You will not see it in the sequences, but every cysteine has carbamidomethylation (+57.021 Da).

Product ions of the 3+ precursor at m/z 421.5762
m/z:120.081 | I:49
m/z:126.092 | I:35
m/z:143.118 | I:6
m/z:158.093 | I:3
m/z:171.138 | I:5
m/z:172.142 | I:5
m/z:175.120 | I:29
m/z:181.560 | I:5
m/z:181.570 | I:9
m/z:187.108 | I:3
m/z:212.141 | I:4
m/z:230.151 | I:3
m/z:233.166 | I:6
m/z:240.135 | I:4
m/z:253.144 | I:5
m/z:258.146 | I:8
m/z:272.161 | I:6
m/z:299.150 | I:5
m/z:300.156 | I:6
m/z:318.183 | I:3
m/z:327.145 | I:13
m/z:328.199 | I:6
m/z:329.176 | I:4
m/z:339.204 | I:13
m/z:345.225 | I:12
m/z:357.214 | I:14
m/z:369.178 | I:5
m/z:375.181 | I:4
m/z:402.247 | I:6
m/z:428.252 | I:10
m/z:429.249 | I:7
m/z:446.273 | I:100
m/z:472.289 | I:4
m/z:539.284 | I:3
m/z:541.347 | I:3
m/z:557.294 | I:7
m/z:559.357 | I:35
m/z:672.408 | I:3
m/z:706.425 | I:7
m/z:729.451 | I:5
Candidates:
* K[+42.0106]SVAEFITK[+42.0106]R | 0.90
Elemental formula: C57H95N15O17
Calculated mass: 1261.7030 Da
Matched intensity: 80%
Backbone bonds with an ion: 8 of 9
Taxon: Saccharomyces cerevisiae
Measured neutral mass: 1261.707 Da
Matched peaks: [(175.120, "y1"), (345.225, "y2"), (446.273, "y3"), (559.357, "y4"), (706.425, "y5"), (258.146, "b2"), (357.214, "b3"), (428.252, "b4"), (557.294, "b5"), (158.093, "y1-NH3"), (328.199, "y2-NH3"), (429.249, "y3-NH3"), (541.347, "y4-H2O"), (240.135, "b2-H2O"), (339.204, "b3-H2O"), (539.284, "b5-H2O"), (143.118, "a1"), (230.151, "a2"), (187.108, "int SV"), (272.161, "int TK[+42.0106]"), (300.156, "int VAE"), (120.081, "Imm-F"), (126.092, "Imm-K(ac)-NH3")]

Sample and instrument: Taxon: Saccharomyces cerevisiae. The sample: material: cells; medium: medium lacking leucine and uracil. Cleaved with trypsin. Instrument: Orbitrap Eclipse (fragmentation by HCD).